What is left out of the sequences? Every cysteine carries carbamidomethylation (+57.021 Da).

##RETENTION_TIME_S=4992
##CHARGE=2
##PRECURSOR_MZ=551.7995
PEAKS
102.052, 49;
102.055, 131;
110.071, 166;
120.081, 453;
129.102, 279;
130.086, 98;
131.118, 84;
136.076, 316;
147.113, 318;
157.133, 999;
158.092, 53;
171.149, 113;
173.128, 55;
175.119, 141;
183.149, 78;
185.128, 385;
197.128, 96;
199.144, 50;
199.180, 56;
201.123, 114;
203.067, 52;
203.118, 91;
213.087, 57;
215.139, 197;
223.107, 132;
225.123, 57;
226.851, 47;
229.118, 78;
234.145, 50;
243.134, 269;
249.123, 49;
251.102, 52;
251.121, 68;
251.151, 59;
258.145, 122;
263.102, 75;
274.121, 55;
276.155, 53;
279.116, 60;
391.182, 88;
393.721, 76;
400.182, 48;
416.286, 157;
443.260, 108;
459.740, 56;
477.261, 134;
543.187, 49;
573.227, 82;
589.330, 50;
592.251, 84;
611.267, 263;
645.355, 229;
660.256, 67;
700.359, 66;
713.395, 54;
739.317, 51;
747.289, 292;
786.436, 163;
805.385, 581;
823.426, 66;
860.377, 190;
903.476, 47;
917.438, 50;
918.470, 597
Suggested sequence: AILCNDGLVK
Certainty: confident
Modified residues: only the fixed ones | Formula: C47H83N13O15S | Calculated monoisotopic mass: 1101.5852 Da | Error: -0.7 ppm | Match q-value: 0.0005 | From protein: PRKCA-binding protein (PICK1, Q9NRD5) | Residues: 142-151 | Species: Homo sapiens
Interpreted peaks:
y1-H2O: 129.102
y1-NH3: 130.086
y1: 147.113
a2: 157.133
b2: 185.128
int(NDGL): 400.182
y4: 416.286
y8²⁺: 459.740
y6: 645.355
y7: 805.385
y8: 918.470

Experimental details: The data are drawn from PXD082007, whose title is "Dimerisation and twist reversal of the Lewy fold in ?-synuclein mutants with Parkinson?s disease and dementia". Biological source: Homo sapiens. Experimental condition: material: brain; extract: sarkosyl-insoluble fraction; clinical group: Parkinson's disease; method: label-free LC-MS/MS, Q Exactive Plus. Digestion of the proteins employed trypsin. Fragmentation was carried out by HCD.